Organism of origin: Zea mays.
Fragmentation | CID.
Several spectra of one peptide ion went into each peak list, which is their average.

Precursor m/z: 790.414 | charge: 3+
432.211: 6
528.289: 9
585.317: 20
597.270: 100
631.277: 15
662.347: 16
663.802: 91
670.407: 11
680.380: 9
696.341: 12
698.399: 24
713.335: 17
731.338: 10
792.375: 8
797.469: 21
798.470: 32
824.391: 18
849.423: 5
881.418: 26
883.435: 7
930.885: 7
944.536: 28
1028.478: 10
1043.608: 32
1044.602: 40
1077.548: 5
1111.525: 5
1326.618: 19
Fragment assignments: 432.211 y8-H2O(2+), 528.289 b5, 585.317 b6, 597.270 y5, 663.802 y13(2+), 670.407 a7, 680.380 b7-H2O, 696.341 y6, 698.399 b7, 713.335 y14(2+), 797.469 b8, 824.391 y7, 881.418 y8, 944.536 b9, 1028.478 y9, 1043.608 b10, 1044.602 b10 iso1, 1326.618 y13
What it could be:
1. LLEATGIVFVPGSGFGQVPGTWH | 99%
Formula: C112H165N27O30 | Theoretical neutral mass: 2368.2216 Da | Bond coverage: 11 of 22 | Residues the ladder does not order: L1-T5, P11-G14, P19-H23